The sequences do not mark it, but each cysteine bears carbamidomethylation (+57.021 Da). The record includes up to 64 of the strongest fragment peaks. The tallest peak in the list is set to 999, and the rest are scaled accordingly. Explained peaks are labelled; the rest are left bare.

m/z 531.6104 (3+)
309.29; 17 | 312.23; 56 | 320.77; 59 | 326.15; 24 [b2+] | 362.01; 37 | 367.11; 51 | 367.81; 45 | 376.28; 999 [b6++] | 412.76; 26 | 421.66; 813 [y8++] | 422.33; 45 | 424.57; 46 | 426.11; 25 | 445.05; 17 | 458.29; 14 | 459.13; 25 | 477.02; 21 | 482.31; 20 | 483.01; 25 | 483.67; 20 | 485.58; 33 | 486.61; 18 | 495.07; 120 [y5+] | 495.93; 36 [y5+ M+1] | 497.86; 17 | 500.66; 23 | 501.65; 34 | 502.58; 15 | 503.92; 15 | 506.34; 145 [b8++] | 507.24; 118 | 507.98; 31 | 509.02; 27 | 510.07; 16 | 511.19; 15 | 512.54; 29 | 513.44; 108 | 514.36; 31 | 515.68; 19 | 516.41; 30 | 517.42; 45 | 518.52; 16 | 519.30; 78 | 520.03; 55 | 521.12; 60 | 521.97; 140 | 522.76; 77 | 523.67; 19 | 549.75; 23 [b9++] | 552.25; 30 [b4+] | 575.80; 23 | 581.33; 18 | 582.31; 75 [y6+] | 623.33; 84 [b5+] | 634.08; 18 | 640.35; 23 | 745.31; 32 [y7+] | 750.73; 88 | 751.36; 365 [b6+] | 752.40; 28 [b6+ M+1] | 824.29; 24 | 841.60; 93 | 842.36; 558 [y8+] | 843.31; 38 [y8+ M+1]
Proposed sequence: YR(+6)PEAQPYSSTGPK(+6)
Match confidence: near certain
Mods: a heavy SILAC label on R2 and a heavy SILAC label on K14
Calculated mass: 1591.8033 Da
Cleavages seen: 7 of 13
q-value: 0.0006
Source protein: Tight junction protein 1 (Tjp1, P39447)
Position in protein: 1170-1183
Taxon: Mus musculus

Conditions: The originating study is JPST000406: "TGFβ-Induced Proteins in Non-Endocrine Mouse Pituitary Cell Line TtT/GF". The origin of the sample is Mus musculus. Proteins were cut into peptides with trypsin. Instrument | LTQ Orbitrap. Fragment masses are of low resolution, good to about 0.5 m/z.